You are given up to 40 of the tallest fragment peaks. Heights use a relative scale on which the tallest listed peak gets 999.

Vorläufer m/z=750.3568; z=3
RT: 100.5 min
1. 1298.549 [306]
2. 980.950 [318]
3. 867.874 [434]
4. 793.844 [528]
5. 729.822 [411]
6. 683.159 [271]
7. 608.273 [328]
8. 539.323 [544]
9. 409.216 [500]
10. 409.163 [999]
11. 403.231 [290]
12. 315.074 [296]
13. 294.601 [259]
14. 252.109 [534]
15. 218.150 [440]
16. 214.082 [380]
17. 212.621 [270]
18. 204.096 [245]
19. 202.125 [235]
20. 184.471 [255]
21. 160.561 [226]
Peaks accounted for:
y2 218.150
int. HN 252.109
y4 403.231
b7^2 409.163
b11^2 608.273
b13^2 729.822
b14^2 793.844
b17^2 980.950
ID: LGEHNIDVLEGNEQFINAAK with a calcium ion in place of two protons (+37.947 Da) (unlocalised)
Match confidence: 40%
Next best: other (prob. 60%)
Neutral mass: 2248.049 Da

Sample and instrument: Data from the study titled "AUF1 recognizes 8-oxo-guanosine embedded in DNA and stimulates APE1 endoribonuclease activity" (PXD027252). Organism(s): Homo sapiens. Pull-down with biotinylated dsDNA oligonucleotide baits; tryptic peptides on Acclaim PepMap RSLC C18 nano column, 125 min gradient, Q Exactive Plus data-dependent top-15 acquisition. The sample was digested using trypsin. The fragments were produced by HCD.